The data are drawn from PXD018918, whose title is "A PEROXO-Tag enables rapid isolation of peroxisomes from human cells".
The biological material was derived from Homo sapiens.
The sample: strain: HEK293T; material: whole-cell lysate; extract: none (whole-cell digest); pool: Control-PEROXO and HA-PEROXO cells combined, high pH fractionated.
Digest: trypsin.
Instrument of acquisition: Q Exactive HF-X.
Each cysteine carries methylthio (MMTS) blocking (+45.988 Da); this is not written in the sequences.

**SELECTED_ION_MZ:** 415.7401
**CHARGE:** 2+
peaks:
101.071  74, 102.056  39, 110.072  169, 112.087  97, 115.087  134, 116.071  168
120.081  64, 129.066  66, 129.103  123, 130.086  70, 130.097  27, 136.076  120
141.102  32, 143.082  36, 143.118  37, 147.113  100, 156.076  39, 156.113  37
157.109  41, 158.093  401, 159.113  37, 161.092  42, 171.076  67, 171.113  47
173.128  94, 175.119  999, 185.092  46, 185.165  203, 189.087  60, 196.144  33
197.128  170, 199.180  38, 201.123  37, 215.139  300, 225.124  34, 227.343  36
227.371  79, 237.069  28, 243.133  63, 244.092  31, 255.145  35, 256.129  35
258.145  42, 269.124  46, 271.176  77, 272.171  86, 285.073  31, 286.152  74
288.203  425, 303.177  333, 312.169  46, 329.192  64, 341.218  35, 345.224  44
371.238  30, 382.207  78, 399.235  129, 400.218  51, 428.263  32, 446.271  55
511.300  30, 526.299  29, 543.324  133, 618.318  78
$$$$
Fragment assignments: 175.119 is y1 | 288.203 is y2 | 345.224 is y3 | 446.271 is y4 | 543.324 is y5 | 189.087 is b2 | 157.109 is y1-H2O | 158.093 is y1-NH3 | 271.176 is y2-NH3 | 428.263 is y4-H2O | 526.299 is y5-NH3 | 171.076 is b2-H2O | 161.092 is a2 | 256.129 is PTG internal | 112.087 is Imm-R-NH3
Putative peptide: TSVPTGLR
Estimated confidence: almost certain, 99%
Molecular formula: C35H63N11O12; Calculated monoisotopic mass: 829.4658 Da; Precursor error: -0.1 ppm; Backbone bonds with an ion: 6 of 7; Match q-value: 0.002; Organism: Homo sapiens